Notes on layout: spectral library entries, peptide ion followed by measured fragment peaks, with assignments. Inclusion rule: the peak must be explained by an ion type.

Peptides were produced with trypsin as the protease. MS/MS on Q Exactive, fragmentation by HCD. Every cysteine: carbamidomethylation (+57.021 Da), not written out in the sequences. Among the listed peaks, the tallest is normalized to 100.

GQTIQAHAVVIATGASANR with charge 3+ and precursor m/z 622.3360
	[131.082, 14] (internal TG-CO)
	[159.077, 21] (internal TG)
	[169.061, 16] (b2-NH3)
	[173.092, 12] (internal AT)
	[175.119, 38] (y1)
	[186.087, 30] (b2)
	[215.139, 12] (internal TI)
	[365.189, 12] (y8-H2O^2)
	[447.231, 27] (y4)
	[518.268, 30] (y5)
	[575.289, 100] (y6)
	[676.338, 92] (y7)
	[729.363, 21] (y8-H2O)
	[747.374, 74] (y8)
	[807.409, 15] (b8)
	[842.449, 22] (y9-H2O)
	[860.459, 28] (y9)
	[906.480, 34] (b9)
	[959.534, 14] (y10)
	[1005.547, 54] (b10)
Match confidence: confident

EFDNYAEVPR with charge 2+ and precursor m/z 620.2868
	[88.040, 7] (immonium D)
	[102.055, 13] (a1)
	[120.081, 38] (immonium F)
	[136.076, 32] (immonium Y)
	[175.119, 29] (y1)
	[230.077, 16] (internal DN)
	[249.123, 52] (a2)
	[255.146, 11] (y2-NH3)
	[259.108, 24] (b2-H2O)
	[272.172, 76] (y2)
	[277.118, 7] (b2)
	[371.240, 44] (y3)
	[374.135, 16] (b3-H2O)
	[488.175, 11] (b4-H2O)
	[500.283, 53] (y4)
	[571.320, 100] (y5)
	[651.238, 22] (b5-H2O)
	[734.382, 37] (y6)
	[848.427, 21] (y7)
	[946.429, 7] (y8-NH3)
	[963.453, 42] (y8)
Match confidence: confident

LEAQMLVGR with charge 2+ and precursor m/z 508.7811
	[72.082, 31] (immonium V)
	[84.045, 6] (immonium E-H2O)
	[86.097, 100] (immonium L/I)
	[101.071, 7] (immonium Q)
	[102.055, 10] (immonium E)
	[175.119, 16] (y1)
	[200.102, 11] (internal AQ)
	[215.139, 45] (a2)
	[232.140, 12] (y2)
	[243.134, 43] (b2)
	[314.172, 6] (b3)
	[331.208, 12] (y3)
	[444.292, 14] (y4)
	[575.334, 29] (y5)
	[703.392, 12] (y6)
	[774.428, 55] (y7)
	[903.471, 8] (y8)
Match confidence: confident